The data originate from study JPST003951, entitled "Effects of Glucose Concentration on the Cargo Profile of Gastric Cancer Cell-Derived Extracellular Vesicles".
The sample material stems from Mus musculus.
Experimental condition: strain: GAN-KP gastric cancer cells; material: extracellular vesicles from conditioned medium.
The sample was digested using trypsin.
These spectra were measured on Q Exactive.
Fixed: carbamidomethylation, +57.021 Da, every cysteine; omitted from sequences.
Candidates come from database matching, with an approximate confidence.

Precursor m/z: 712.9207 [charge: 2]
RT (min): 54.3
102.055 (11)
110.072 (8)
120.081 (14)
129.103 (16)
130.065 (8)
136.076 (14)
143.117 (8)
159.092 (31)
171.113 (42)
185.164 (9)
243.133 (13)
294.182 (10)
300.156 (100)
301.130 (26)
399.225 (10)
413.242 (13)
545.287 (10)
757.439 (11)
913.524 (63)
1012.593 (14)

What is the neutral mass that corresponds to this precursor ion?
Taking the proton mass 1.00728 off the m/z and then multiplying by 2 gives 1423.827 Da.

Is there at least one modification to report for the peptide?
No, nothing to report.

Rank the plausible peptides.
IGELVGVLVNHFK
Confidence: 0.99
Next best: n/a

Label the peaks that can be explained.
294.182 = y2 +FK, 545.287 = y4 +NH, 757.439 = y6 +LV, 913.524 = y8 +GV, 1012.593 = y9 +V, 171.113 = b2 +IG, 300.156 = b3 +E, 413.242 = b4 +L, 129.103 = y1-18, 143.117 = a2, 243.133 = EL internal, 399.225 = GELV internal, 102.055 = imm. E, 110.072 = imm. H, 120.081 = imm. F

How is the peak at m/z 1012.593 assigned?
m/z 1012.593: y9, the last 9 residues (VGVLVNHFK), charge 1+.

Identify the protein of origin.
Unconventional myosin-Id (Myo1d, Q5SYD0), residues 942 to 954.

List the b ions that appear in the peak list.
b2, b3 and b4.